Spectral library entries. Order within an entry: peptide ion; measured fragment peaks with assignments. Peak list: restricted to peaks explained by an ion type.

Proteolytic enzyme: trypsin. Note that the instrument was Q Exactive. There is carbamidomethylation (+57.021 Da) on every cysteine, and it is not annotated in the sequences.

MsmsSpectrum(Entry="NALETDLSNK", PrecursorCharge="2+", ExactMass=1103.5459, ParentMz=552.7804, peaks={84.045: (0.20, "immonium E-H2O"), 84.082: (0.16, "immonium K-NH3"), 86.097: (0.99, "immonium L/I"), 87.056: (0.21, "a(1)"), 88.040: (0.31, "immonium D"), 102.056: (0.11, "immonium E"), 129.103: (0.29, "y(1)-H2O"), 130.087: (0.07, "y(1)-NH3"), 147.113: (0.22, "y(1)"), 157.134: (0.14, "internal AL-CO"), 158.093: (1.00, "a(2)"), 185.129: (0.08, "internal AL"), 186.088: (0.58, "b(2)"), 215.139: (0.07, "internal LE-CO"), 243.134: (0.10, "internal LE"), 244.129: (0.06, "y(2)-NH3"), 261.156: (0.15, "y(2)"), 281.162: (0.07, "b(3)-H2O"), 282.145: (0.10, "b(3)-NH3"), 299.172: (0.25, "b(3)"), 348.188: (0.24, "y(3)"), 461.272: (0.14, "y(4)"), 576.300: (0.08, "y(5)"), 677.347: (0.28, "y(6)"), 788.379: (0.10, "y(7)-H2O"), 806.390: (0.32, "y(7)"), 919.474: (0.26, "y(8)")})
Reliability: 99%